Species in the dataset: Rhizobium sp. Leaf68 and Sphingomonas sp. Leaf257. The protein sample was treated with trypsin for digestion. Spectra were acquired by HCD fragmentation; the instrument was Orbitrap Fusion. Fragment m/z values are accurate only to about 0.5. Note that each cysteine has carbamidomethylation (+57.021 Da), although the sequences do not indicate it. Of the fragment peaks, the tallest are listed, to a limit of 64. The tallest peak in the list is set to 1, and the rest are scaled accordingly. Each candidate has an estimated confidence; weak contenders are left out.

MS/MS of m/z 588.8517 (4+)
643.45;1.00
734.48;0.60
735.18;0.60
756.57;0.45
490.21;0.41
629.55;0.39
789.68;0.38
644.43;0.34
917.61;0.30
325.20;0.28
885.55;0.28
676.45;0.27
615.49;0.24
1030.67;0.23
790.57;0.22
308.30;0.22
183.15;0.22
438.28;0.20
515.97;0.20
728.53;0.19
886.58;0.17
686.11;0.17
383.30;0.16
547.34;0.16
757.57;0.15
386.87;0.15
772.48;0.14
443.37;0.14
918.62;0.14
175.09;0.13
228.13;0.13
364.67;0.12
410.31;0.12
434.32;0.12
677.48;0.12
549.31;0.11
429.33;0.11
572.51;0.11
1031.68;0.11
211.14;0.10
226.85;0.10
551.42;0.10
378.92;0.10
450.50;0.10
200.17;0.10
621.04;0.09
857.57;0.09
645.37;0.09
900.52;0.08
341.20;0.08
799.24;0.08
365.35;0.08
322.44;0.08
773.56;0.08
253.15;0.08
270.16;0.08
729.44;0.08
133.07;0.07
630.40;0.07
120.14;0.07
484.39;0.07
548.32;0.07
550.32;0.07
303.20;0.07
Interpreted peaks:
175.09	y1+
253.15	b2-NH3+
270.16	b2+
303.20	y2+
322.44	b5++
365.35	b3-H2O+
378.92	b6++
383.30	b3+
434.32	y3+
443.37	b7++
490.21	y12+++
515.97	y8++
547.34	y4+
572.51	y9++
615.49	a5+
629.55	y10++
643.45	b5+
644.43	b5+ isotope
676.45	y5+
677.48	y5+ isotope
686.11	y11++
728.53	a6+
734.48	y12++
756.57	b6+
757.57	b6+ isotope
772.48	y6-NH3+
789.68	y6+
790.57	y6+ isotope
799.24	y13++
857.57	a7+
885.55	b7+
886.58	b7+ isotope
900.52	y7-NH3+
917.61	y7+
918.62	y7+ isotope
1030.67	y8+
1031.68	y8+ isotope
What it could be:
1. LRLPYIEPLNLLQIELMKR - 0.99
Modifications: none
Formula: C109H186N28O27S
Error: +0.6 ppm
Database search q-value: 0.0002
From protein: Phosphoenolpyruvate carboxylase (ppc, A0ABX1UNA7)
Residues: 847-865
Order taken from the database: L1-R2, P4-Y5